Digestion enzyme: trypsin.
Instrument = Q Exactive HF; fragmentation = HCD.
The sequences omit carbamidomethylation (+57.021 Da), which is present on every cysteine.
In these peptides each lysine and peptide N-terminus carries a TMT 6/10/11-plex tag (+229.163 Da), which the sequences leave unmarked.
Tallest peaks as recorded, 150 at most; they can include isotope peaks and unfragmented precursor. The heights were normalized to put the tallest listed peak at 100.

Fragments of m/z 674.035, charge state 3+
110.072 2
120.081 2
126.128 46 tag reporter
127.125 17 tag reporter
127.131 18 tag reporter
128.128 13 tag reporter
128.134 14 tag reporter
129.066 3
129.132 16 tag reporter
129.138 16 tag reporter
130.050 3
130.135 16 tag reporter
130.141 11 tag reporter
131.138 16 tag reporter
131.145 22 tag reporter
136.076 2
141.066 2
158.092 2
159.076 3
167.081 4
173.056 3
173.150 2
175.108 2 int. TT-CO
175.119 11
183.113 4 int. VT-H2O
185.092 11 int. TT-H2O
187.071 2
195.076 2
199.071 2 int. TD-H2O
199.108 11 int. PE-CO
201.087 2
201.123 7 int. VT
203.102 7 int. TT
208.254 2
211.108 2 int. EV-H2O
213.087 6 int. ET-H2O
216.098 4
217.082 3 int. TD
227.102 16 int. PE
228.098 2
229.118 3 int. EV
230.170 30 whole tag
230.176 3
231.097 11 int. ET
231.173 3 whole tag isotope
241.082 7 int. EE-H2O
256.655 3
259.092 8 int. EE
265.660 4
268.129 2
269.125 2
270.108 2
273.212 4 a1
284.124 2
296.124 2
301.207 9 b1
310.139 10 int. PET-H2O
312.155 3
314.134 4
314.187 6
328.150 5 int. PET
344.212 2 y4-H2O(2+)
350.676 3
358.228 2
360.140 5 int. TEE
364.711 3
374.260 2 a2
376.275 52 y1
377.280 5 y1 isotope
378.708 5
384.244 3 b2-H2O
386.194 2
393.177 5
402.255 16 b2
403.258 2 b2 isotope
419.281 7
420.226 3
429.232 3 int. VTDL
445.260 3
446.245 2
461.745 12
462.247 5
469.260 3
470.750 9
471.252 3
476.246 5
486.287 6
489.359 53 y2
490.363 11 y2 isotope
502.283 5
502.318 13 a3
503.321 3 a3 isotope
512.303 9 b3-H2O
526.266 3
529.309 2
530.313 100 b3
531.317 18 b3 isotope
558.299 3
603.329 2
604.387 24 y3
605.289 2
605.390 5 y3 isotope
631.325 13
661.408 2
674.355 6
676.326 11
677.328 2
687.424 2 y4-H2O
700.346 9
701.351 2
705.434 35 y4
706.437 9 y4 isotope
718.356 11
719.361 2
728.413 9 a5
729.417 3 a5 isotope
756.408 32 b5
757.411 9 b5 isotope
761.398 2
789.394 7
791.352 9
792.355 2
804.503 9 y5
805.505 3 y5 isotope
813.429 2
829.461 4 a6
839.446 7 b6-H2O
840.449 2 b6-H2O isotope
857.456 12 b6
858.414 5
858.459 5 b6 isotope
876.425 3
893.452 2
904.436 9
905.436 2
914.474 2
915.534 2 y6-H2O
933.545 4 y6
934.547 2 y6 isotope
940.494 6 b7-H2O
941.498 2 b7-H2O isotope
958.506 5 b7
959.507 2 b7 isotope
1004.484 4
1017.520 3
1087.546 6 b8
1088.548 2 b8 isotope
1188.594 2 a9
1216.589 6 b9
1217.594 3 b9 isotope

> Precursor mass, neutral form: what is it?
From (m/z − 1.00728) × 3 we get 2019.083 Da.

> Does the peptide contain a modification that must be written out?
The answer is no.

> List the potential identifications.
ATQPETTEEVTDLK - 99%

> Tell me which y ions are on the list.
y1, y2, y3, y4, y5 and y6.

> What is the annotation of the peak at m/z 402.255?
The ion b2 accounts for m/z 402.255: the first 2 residues (AT), charge 1+.